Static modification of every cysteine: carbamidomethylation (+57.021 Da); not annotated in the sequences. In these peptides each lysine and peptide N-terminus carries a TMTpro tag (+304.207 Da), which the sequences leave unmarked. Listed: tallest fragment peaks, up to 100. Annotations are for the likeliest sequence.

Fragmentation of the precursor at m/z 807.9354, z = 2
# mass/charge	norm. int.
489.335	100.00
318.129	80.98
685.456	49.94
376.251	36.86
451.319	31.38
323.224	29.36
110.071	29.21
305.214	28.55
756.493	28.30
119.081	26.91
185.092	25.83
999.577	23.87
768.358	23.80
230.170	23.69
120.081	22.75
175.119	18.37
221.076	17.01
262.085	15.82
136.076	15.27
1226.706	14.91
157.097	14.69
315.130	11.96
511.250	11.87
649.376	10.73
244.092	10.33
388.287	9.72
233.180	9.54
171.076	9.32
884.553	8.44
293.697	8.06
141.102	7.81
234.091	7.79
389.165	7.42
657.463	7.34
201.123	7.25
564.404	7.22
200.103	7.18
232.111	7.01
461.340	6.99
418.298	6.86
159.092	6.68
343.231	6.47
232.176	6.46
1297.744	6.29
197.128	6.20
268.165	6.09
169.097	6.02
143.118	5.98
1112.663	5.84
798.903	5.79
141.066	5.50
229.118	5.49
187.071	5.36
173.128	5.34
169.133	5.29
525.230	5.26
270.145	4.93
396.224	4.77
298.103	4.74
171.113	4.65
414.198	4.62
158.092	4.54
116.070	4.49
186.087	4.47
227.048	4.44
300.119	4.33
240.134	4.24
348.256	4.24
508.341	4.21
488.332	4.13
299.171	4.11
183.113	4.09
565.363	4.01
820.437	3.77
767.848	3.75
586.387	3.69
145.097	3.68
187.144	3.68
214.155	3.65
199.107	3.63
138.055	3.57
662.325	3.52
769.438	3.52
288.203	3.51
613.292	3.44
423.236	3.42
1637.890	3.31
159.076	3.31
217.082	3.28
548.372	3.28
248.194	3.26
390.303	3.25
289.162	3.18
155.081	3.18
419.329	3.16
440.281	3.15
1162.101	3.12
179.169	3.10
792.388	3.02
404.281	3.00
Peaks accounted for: y2 +SD 221.08, y3 +P 318.13, y4 +A 389.17, b1 +A 376.25, b2 +I 489.34, b3 +P 586.39, b4 +V 685.46, b5 +A 756.49, b6 +Q 884.55, b7 +D 999.58, b8 +L 1112.66, b9 +N 1226.71, b10 +A 1297.74, y3-H2O 300.12, a1 348.26, a2 461.34, a4 657.46, internal-PVA 268.17, internal-VAQ 299.17, internal-AQD 315.13, internal-PVAQ 396.22, internal-VAQD 414.20, internal-PVAQD 511.25, tag ion 305.21
Top candidate: AIPVAQDLNAPSD
Conf.: high
Lower-ranked matches: -
Calculated monoisotopic mass: 1613.8585 Da
Intensity explained: 44%
Precursor neutral mass: 1613.856 Da
Termini: one end was not made by the enzyme

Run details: The biological material was derived from Homo sapiens. Enzyme used for proteolysis: trypsin. Which instrument and fragmentation? Orbitrap Exploris 480 and HCD.